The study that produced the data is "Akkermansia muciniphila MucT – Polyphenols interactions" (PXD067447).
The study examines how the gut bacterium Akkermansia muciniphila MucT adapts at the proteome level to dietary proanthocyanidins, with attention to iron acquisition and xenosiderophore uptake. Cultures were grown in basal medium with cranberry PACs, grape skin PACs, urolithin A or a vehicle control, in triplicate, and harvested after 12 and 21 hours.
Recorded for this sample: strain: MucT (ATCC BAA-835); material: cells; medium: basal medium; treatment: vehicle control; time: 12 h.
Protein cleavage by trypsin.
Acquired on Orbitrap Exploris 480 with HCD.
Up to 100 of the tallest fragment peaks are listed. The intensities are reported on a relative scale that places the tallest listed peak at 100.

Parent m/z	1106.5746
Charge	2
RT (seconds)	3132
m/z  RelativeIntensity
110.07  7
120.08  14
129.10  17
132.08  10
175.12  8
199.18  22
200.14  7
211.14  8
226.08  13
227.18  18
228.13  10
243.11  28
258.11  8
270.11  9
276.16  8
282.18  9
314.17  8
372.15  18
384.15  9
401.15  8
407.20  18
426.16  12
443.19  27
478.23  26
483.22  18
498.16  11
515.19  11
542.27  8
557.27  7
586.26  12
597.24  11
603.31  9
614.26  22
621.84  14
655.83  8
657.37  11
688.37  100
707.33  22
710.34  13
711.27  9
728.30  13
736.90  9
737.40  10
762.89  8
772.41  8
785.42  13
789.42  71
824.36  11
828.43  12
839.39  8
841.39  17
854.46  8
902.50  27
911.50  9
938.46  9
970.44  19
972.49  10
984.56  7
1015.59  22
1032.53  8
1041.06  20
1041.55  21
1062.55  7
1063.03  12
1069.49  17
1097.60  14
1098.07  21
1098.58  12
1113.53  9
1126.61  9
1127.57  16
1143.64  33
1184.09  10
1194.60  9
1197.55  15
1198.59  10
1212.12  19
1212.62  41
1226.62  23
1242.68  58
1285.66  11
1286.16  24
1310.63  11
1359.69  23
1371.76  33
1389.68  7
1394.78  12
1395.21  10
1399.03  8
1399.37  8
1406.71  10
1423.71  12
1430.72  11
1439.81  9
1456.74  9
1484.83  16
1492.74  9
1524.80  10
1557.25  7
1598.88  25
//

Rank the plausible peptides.
MPGDNVNLEVQLITPIAMEK 0.99

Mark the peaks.
688.37 is y6, 789.42 is y7, 1371.76 is y12, 1143.64 is y10, 443.19 is int DNVN, 902.50 is y8, 478.23 is y4, 1598.88 is y14, 614.26 is b6, 199.18 is int LI-CO, 1015.59 is y9, 1098.07 is precursor-NH3²⁺, 1041.06 is y19²⁺, 970.44 is b9, 483.22 is int PGDNV, 407.20 is y3, 227.18 is int LI, 841.39 is b8, 1069.49 is b10, 129.10 is y1-H2O, 1484.83 is y13, 1197.55 is b11, 728.30 is b7, 586.26 is a6, 1423.71 is b13, 498.16 is b5-NH3, 1310.63 is b12, 824.36 is b8-NH3, 515.19 is b5, 597.24 is b6-NH3, 1524.80 is b14, 1406.71 is b13-NH3, 228.13 is int NL, 384.15 is int PGDN, 711.27 is b7-NH3, 282.18 is int PIA, 1126.61 is y10-NH3, 270.11 is int PGD, 276.16 is y2, 542.27 is int PIAME, 211.14 is int PI, 1032.53 is y19-NH3²⁺, 401.15 is b4, 200.14 is int NL-CO